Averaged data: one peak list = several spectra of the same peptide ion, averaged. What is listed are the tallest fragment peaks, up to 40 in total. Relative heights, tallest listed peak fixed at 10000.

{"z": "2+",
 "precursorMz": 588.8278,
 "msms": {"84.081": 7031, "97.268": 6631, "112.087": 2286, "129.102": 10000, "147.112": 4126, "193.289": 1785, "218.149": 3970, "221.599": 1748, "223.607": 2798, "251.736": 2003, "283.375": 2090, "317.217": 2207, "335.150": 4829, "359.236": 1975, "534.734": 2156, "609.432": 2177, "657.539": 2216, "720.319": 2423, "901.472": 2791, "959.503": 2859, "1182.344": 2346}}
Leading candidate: KFGGGRGEAVAK (prob. 0.90)
Elemental formula: C51H85N17O15
Matched intensity: 46%
Cleavages seen: 3 of 11
Taxon: Escherichia coli
Order not fixed by the main ion series: K1-A9
Fragment assignments: 147.112 (y1), 218.149 (y2), 317.217 (y3), 959.503 (b10), 129.102 (y1-18), 84.081 (immonium K-17), 112.087 (immonium R-17)

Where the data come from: This sample is of Escherichia coli origin. Frag. method: HCD.